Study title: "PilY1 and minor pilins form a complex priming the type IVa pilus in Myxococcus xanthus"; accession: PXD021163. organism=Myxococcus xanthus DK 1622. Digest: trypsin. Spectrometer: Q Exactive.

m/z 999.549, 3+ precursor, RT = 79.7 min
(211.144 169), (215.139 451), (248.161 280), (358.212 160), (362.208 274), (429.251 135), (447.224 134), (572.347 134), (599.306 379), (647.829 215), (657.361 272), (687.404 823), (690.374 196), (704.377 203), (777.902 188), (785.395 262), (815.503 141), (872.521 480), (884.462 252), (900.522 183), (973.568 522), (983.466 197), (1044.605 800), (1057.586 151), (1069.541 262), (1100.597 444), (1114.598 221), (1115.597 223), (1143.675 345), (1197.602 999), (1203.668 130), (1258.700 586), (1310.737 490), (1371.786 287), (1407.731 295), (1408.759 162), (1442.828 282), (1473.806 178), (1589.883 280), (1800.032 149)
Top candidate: TLFASAGHVGQQPIFALDVATGKPTQLTK
Confidence: 0.99
Alternative assignments: n/a
Modifications: none; Monoisotopic mass: 2995.6131 Da; Intensity explained: 82%; From protein: Peptidase, S9C (Acylaminoacyl-peptidase) subfamily (MXAN_6601, Q1CY03); Measured neutral mass: 2995.625 Da
Marked peaks:
(211.144 169) "int PI", (215.139 451) "b2", (248.161 280) "y2", (358.212 160) "int PIF", (362.208 274) "b3", (429.251 135) "int PIFA", (447.224 134) "int FALD", (572.347 134) "y11++", (599.306 379) "b12++", (647.829 215) "b13++", (657.361 272) "int PIFALD", (687.404 823) "y6", (690.374 196) "?", (704.377 203) "b14++", (777.902 188) "b15++", (785.395 262) "b8", (815.503 141) "y7", (872.521 480) "y8", (884.462 252) "b9", (900.522 183) "y17++", (973.568 522) "y9", (983.466 197) "?", (1044.605 800) "y10", (1057.586 151) "?", (1069.541 262) "b11", (1100.597 444) "?", (1114.598 221) "?", (1115.597 223) "?", (1143.675 345) "y11", (1197.602 999) "b12", (1203.668 130) "y23++", (1258.700 586) "y12", (1310.737 490) "?", (1371.786 287) "y13", (1407.731 295) "b14", (1408.759 162) "?", (1442.828 282) "y14", (1473.806 178) "?", (1589.883 280) "y15", (1800.032 149) "y17"